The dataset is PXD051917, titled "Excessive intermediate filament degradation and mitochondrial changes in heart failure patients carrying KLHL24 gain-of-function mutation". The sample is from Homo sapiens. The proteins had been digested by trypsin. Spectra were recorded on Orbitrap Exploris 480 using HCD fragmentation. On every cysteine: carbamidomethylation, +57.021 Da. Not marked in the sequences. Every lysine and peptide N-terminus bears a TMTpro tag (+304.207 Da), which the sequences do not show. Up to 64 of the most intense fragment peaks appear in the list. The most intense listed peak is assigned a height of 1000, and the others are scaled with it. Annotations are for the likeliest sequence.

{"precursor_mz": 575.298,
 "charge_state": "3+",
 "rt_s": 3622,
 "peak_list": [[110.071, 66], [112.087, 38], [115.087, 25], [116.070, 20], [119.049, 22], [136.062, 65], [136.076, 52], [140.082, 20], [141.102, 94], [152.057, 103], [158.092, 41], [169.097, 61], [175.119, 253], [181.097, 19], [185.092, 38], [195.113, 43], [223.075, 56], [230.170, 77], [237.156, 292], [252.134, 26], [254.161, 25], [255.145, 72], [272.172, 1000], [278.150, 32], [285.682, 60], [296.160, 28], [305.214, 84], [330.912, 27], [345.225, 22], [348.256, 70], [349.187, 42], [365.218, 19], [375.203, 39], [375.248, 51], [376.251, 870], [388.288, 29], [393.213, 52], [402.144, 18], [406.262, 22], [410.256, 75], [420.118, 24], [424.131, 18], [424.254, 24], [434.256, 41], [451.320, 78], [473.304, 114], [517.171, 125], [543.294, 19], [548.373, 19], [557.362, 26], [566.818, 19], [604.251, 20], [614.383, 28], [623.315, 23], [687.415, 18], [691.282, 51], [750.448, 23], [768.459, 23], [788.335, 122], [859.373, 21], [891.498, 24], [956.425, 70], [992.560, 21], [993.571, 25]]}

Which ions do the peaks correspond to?
| m/z | ion |
|---|---|
| 175.119 | y1 +R |
| 272.172 | y2 +P |
| 604.251 | y5 +GCD |
| 691.282 | y6 +S |
| 788.335 | y7 +P |
| 859.373 | y8 +A |
| 956.425 | y9 +P |
| 376.251 | b1 +A |
| 473.304 | b2 +P |
| 768.459 | b5 +PPT |
| 158.092 | y1-NH3 |
| 254.161 | y2-H2O |
| 255.145 | y2-NH3 |
| 750.448 | b5-H2O |
| 348.256 | a1 |
| 141.102 | int(PA-CO) |
| 169.097 | int(PA) |
| 185.092 | int(PS) |
| 195.113 | int(PP) |
| 278.150 | int(PPT-H2O) |
| 296.160 | int(PPT) |
| 393.213 | int(PPPT) |
| 402.144 | int(PSGC) |
| 420.118 | int(SGCD) |
| 517.171 | int(PSGCD) |
| 112.087 | immonium R-NH3 |
| 305.214 | cleaved tag |

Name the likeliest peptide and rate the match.
APPPTPAPSGCDPR, 99%

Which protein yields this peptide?
Protein phosphatase 1 regulatory subunit 3D (PPP1R3D, O95685), residues 50 to 63.